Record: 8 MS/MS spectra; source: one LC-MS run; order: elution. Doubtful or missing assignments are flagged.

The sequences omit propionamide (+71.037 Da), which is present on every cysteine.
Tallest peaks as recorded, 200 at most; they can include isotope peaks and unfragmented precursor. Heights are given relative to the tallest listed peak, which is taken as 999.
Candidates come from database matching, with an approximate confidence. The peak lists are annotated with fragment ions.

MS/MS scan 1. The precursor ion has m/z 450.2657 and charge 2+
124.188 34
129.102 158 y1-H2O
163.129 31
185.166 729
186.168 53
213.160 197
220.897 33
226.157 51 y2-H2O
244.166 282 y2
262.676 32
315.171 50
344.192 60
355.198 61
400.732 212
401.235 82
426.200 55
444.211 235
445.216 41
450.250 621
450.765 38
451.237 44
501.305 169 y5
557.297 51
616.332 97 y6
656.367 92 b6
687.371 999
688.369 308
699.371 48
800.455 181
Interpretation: [Acetyl]-LKDGSLPK, 55% or LK[Acetyl]DGSLPK, 20%
Same sequence; the site is what is uncertain.

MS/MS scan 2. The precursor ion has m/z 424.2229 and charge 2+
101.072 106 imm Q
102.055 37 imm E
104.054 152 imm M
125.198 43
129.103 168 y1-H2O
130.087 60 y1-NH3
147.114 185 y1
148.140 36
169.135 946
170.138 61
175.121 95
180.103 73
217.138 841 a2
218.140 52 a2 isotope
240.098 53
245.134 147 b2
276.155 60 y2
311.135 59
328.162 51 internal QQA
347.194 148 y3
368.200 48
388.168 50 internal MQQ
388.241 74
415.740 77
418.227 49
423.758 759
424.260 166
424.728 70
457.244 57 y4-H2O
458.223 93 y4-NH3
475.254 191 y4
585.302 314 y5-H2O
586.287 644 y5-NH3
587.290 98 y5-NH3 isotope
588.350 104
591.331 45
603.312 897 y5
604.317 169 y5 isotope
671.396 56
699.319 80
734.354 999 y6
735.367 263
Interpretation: LMQQAEK, 98%
Mods: none

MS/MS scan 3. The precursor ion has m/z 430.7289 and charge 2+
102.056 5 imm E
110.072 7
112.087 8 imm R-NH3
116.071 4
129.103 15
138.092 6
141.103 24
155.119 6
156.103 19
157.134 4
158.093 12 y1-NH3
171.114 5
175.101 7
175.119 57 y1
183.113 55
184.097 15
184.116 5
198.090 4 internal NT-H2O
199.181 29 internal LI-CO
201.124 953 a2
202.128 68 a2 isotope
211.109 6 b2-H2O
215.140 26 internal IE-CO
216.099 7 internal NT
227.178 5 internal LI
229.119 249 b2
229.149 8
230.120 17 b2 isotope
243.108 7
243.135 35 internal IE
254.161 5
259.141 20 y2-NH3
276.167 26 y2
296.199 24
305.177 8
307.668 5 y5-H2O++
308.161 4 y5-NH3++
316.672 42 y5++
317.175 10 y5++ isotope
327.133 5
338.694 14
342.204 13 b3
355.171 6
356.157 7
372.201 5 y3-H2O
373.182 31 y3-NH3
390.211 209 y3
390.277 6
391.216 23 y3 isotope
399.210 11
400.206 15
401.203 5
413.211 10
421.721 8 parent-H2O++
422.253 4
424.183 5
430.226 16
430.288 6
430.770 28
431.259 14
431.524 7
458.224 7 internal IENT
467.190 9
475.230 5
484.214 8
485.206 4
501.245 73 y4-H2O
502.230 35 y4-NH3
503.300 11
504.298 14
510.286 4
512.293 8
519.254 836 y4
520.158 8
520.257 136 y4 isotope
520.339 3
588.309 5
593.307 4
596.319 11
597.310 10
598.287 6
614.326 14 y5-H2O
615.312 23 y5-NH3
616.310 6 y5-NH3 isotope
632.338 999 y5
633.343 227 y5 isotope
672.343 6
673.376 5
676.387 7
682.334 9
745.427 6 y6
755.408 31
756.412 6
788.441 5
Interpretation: DLIENTR, 90%
Mods: none

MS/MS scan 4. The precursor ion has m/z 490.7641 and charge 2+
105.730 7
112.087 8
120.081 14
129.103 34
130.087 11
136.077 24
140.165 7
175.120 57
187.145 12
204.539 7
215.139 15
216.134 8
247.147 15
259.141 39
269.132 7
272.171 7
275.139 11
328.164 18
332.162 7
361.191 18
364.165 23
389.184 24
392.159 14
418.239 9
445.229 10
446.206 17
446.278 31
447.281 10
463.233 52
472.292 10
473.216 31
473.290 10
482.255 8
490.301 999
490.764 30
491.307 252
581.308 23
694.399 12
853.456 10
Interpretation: no confident match

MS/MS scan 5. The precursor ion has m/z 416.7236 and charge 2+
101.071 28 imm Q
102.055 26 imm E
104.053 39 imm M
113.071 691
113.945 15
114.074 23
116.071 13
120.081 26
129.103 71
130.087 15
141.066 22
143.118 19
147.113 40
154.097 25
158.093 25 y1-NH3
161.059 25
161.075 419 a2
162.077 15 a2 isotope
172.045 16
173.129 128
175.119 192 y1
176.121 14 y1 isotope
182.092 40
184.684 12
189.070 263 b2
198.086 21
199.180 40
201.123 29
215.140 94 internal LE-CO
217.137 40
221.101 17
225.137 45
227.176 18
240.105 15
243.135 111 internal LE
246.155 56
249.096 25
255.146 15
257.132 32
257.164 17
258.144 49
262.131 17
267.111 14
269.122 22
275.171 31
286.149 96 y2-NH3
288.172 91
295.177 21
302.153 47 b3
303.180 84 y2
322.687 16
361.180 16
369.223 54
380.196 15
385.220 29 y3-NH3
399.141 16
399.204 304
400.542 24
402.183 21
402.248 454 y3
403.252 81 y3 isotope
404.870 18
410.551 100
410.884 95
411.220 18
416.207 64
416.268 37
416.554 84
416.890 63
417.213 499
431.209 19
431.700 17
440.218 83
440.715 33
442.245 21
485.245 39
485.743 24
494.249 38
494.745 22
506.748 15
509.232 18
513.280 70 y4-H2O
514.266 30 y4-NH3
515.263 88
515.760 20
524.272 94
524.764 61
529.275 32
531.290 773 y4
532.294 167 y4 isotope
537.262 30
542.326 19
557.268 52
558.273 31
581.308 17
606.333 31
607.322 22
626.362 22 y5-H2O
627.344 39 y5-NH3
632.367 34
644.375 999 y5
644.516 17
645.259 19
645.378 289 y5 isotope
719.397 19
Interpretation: GMLEVQR, 85%
Mods: none

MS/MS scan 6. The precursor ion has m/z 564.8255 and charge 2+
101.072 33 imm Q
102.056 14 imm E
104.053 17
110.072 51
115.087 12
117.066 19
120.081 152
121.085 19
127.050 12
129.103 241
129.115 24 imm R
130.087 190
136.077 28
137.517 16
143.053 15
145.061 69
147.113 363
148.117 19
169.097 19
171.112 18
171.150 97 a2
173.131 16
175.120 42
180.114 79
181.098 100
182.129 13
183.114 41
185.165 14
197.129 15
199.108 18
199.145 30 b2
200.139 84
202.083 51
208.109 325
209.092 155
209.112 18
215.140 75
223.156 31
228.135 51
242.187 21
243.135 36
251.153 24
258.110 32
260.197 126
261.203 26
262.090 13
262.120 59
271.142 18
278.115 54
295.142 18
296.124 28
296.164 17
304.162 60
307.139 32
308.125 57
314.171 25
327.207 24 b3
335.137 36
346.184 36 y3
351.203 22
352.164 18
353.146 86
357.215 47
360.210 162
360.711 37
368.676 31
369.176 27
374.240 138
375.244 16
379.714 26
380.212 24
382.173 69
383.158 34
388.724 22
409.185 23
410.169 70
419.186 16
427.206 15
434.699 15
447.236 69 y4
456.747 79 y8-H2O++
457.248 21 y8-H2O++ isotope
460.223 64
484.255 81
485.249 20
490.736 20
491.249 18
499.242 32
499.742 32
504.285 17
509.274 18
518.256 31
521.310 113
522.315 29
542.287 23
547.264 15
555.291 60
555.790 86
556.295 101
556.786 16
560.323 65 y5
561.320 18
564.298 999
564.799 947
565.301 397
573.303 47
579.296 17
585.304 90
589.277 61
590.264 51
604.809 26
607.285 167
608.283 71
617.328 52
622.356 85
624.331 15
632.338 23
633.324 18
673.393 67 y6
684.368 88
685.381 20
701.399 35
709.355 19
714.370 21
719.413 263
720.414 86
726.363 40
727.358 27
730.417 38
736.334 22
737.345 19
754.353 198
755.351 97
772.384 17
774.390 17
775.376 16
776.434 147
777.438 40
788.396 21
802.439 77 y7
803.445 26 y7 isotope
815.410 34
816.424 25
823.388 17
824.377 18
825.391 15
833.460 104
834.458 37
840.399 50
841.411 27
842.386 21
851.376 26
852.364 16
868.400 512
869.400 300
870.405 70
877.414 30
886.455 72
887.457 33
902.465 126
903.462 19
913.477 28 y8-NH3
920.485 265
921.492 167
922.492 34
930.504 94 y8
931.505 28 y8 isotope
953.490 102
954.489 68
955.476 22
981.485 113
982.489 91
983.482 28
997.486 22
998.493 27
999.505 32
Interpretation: VVQELLTGRN, 90%
Mods: none
Looks chimeric with: QVGDLVVDER/2 at m/z 565.30, with y1 175.120, b2 228.135, y2 304.162, y4 518.256, y5 617.328, y6 730.417, y8 902.465, b9 955.476

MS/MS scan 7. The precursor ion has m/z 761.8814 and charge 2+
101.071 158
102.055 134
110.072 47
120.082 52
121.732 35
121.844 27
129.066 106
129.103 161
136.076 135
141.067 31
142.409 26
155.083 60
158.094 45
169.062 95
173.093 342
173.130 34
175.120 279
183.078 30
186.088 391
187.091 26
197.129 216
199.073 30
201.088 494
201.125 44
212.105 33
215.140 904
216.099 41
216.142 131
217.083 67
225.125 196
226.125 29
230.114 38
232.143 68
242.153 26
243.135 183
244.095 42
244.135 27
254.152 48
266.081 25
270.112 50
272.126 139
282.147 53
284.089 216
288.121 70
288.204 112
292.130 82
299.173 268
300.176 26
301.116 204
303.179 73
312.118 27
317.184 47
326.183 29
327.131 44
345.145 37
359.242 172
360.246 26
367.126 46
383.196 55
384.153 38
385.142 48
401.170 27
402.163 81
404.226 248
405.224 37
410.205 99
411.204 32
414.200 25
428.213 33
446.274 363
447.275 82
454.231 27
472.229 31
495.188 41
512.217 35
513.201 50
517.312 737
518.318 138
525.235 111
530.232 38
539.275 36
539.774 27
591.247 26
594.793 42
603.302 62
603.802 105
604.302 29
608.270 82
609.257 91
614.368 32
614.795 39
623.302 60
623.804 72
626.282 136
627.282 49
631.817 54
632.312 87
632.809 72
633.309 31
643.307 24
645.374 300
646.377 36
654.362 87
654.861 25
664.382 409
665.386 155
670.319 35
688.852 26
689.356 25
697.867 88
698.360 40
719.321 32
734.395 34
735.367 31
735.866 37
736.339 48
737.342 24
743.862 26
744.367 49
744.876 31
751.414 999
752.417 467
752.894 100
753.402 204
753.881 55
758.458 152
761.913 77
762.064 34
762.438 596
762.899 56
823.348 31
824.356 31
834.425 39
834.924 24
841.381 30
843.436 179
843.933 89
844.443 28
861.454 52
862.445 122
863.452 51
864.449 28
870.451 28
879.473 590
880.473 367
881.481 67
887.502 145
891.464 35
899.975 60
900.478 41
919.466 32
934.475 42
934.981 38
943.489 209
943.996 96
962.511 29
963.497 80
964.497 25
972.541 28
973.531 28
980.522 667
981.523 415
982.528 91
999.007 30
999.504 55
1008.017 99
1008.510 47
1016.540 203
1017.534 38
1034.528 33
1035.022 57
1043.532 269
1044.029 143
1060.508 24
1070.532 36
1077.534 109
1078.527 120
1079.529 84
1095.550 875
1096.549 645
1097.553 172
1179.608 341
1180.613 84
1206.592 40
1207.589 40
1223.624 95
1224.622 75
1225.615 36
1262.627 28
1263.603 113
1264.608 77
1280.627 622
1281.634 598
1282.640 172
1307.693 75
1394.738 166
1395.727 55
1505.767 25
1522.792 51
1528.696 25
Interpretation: unknown

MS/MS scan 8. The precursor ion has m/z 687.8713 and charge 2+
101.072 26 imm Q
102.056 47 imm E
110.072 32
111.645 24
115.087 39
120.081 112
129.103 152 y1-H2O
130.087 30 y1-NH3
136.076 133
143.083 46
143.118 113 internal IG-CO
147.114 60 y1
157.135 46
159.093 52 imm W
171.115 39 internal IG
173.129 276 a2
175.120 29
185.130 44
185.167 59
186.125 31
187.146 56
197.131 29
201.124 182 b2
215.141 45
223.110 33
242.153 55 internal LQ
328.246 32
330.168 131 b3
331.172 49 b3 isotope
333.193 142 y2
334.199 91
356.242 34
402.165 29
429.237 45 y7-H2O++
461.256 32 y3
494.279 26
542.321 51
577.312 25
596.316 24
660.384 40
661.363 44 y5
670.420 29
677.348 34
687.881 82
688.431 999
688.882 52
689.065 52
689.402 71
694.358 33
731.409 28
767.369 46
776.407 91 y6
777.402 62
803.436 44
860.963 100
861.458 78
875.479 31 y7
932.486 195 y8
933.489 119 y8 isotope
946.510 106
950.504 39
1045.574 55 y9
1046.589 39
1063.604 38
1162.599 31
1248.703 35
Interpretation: SLEIGVDSLQWK, 99%
Mods: none

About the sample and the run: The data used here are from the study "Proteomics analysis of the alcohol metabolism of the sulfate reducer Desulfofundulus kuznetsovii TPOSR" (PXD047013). Species: Desulfofundulus sp. TPOSR. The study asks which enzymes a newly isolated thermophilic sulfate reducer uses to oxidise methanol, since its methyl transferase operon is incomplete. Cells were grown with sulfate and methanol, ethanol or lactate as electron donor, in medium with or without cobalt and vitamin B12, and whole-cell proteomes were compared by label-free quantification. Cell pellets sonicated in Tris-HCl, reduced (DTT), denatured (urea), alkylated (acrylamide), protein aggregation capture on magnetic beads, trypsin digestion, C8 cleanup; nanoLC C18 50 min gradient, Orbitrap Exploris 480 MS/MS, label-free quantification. Sample conditions: strain: TPOSR (DSM 110707); genome: GCF_011393055.1; material: cells; treatment: lactate (20 mM) as electron donor; time: mid-exponential phase. Digestion: trypsin. Spectra from Orbitrap Exploris 480, fragmentation method HCD.